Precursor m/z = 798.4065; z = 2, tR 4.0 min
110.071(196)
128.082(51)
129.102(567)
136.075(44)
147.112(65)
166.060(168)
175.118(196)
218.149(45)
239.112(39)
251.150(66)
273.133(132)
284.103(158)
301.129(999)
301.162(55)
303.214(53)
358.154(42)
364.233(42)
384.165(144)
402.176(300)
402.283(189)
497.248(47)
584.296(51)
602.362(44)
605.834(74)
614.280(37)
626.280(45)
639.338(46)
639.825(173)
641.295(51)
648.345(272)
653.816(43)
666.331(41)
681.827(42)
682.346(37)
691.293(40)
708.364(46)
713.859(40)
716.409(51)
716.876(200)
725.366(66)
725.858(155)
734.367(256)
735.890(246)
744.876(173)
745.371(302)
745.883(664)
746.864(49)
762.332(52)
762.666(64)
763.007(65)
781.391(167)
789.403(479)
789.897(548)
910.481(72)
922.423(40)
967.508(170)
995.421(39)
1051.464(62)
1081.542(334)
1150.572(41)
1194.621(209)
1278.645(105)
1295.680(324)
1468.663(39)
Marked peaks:
301.129	b2
129.102	y1-H2O
789.897	prec-NH3(2+)
789.403	prec-H2O(2+)
1081.542	y9
1295.680	y11
402.176	b3
648.345	y11(2+)
1194.621	y10
716.876	y12(2+)
110.071	immonium H
402.283	y3
639.825	y11-NH3(2+)
967.508	y8
384.165	b3-H2O
273.133	a2
1278.645	y11-NH3
910.481	y7
725.366	b12(2+)
147.112	y1
303.214	y2
716.409	y6
497.248	b4-H2O
639.338	y11-H2O(2+)
708.364	y12-NH3(2+)
136.075	immonium Y
602.362	y5
239.112	internal HT
Best candidate: YHTINGH[+57.0215]NAEVRK
Reliability: 90%
Modifications: carbamidomethylation on H7; Molecular formula: C68H106N24O21; Matched intensity: 61%; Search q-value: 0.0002; Protein match: Heterogeneous nuclear ribonucleoproteins A2/B1 (HNRNPA2B1, P22626); Organism: Homo sapiens; Observed mass: 1594.798 Da

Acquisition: Sample: Homo sapiens. Sample details: strain: LN308 glioblastoma cell line; material: conditioned medium (secretome); medium: serum-free DMEM; extract: ethanol-precipitated proteins, tryptic digest. The peptides result from digestion with trypsin. The spectra come from Q Exactive, and fragmentation was by HCD.